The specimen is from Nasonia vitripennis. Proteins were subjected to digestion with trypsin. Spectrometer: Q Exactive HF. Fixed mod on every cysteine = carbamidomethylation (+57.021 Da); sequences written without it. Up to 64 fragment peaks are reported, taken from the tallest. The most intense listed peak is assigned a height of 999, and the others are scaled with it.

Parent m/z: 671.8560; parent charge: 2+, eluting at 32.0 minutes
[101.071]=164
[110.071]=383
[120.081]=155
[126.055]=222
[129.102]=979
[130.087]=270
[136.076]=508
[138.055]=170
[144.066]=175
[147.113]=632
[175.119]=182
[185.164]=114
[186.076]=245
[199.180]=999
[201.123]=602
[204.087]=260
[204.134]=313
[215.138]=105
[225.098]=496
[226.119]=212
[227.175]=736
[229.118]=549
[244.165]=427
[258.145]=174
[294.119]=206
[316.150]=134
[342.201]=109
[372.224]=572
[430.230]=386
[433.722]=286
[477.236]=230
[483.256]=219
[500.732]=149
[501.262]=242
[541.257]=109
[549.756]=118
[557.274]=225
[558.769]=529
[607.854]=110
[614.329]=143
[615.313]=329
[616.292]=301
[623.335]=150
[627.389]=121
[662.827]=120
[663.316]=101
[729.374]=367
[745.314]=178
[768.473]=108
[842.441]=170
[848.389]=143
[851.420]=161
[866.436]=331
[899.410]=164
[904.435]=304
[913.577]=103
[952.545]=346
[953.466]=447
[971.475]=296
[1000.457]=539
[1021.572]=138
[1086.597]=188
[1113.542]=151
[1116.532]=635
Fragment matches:
y1: 147.11
y3: 372.22
y4: 501.26
y5: 616.29
y6: 729.37
y7: 866.44
y7²⁺: 433.72
y8: 953.47
y8²⁺: 477.24
y9: 1116.53
y9²⁺: 558.77
y10²⁺: 615.31
b2: 227.18
b5: 614.33
b7: 842.44
b8: 971.48
y1-H2O: 129.10
y1-NH3: 130.09
y2-NH3: 258.15
y4-H2O: 483.26
a2: 199.18
int SH: 225.10
int PQ: 226.12
imm(Q): 101.07
imm(H): 110.07
imm(Y): 136.08
Peptide call: ILYSHLDEPQK [almost certain, 99%]
Formula: C61H95N15O19
Calculated monoisotopic mass: 1341.6929 Da
Intensity explained: 57%
Bonds covered: 9 of 10
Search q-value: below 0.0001
Protein match: Aconitate hydratase, mitochondrial (A0A7M7IW42)
Position in protein: 74-84
Organism: Nasonia vitripennis
Order not fixed by the main ion series: P9-Q10
Probable second peptide in the scan: DLITDDKSYSGK, 2+, precursor 671.33. Ions: y2 204.13, b2 229.12, b3 342.20, y5 541.26, y8 899.41, y9 1000.46, y10 1113.54